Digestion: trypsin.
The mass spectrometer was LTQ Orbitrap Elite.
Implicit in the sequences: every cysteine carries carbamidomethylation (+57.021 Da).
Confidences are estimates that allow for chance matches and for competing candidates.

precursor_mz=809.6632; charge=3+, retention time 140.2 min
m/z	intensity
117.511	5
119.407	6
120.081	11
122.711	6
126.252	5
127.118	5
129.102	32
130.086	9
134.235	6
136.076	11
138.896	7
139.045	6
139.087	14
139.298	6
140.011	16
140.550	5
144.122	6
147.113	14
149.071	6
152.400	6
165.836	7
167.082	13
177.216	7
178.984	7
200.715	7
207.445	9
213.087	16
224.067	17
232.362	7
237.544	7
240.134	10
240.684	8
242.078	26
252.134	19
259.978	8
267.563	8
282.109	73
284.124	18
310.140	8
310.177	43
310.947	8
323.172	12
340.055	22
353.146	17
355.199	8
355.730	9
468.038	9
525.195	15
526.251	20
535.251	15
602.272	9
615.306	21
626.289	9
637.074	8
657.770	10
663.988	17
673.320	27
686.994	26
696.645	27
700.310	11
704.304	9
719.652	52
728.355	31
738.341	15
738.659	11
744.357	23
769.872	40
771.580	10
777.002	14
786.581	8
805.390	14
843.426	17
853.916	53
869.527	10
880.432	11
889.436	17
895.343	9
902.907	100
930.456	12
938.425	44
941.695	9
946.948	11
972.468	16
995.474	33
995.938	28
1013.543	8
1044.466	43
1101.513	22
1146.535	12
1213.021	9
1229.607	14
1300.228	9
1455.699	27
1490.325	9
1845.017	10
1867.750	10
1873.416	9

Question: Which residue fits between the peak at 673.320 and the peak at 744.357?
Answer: The gap is 71.037, which matches alanine (A), residue mass 71.037.

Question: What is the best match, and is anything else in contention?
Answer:
  DGS(ph)PDAPAT(ph)PEKEEVAFSEYK, probability 99%

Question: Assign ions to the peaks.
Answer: imm F (120.08), y1-H2O (129.10), y1-NH3 (130.09), imm Y (136.08), y1 (147.11), internal PD (213.09), internal APA (240.13), b3-H3PO4 (242.08), internal PDA (284.12), y2 (310.18), b3 (340.06), internal PEK (355.20), b6-H3PO4 (525.20), y4 (526.25), y10++ (615.31), y5 (673.32), y18+++ (696.65), internal PAT(ph)PEK (704.30), y12++ (728.36), y6 (744.36), y13-H3PO4++ (769.87), parent-H3PO4+++ (777.00), y14-H3PO4++ (805.39), y7 (843.43), y15-H3PO4++ (853.92), y16-H3PO4++ (889.44), y15++ (902.91), y16++ (938.43), y17-H3PO4++ (946.95), y8 (972.47), y18-H3PO4++ (995.47), y17++ (995.94), y18++ (1044.47), y9 (1101.51), y10 (1229.61), y12 (1455.70)